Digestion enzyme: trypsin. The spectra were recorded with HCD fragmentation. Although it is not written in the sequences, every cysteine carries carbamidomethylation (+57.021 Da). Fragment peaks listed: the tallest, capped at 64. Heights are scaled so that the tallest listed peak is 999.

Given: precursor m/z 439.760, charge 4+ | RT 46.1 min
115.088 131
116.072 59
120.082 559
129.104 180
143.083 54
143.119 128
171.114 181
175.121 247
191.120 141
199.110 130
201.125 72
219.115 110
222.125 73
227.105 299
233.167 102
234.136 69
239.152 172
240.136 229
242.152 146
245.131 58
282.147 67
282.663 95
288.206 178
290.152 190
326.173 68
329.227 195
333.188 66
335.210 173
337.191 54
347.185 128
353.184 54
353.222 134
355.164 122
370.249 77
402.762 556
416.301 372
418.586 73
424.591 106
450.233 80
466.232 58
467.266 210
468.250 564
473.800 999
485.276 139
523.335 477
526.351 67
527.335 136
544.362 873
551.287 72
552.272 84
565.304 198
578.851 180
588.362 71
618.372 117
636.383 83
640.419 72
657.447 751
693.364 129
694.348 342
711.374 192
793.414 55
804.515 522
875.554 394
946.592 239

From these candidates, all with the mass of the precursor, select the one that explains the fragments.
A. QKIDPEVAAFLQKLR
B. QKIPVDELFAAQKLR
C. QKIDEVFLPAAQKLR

Candidate A. b and y ions that find a matching peak: 17 for A, 7 for B and 8 for C.

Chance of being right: 0.99
Explained peaks:
473.800: y8^2+
544.362: y4
657.447: y5
468.250: b4-17
120.082: imm F
402.762: y6^2+
804.515: y6
523.335: y9^2+
875.554: y7
416.301: y3
694.348: b6-17
227.105: int(PE)
175.121: y1
946.592: y8
240.136: b2-17
467.266: b4-18
565.304: b5-17
329.227: y5^2+
711.374: b6
290.152: int(AAF)
171.114: int(VA)
578.851: y10-18^2+
288.206: y2
239.152: b2-18
242.152: int(LQ)
191.120: int(AF-28)
485.276: b4
527.335: y4-17
353.222: b3-17
115.088: int(AA-28)
199.110: int(PE-28)
693.364: b6-18
143.119: int(VA-28)
347.185: b6-18^2+
219.115: int(AF)
424.591: y11^3+
282.663: b5-18^2+
636.383: y11^2+
370.249: b3
640.419: y5-17
234.136: b4-18^2+
326.173: int(IDP)
526.351: y4-18
793.414: b7-17
143.083: int(AA)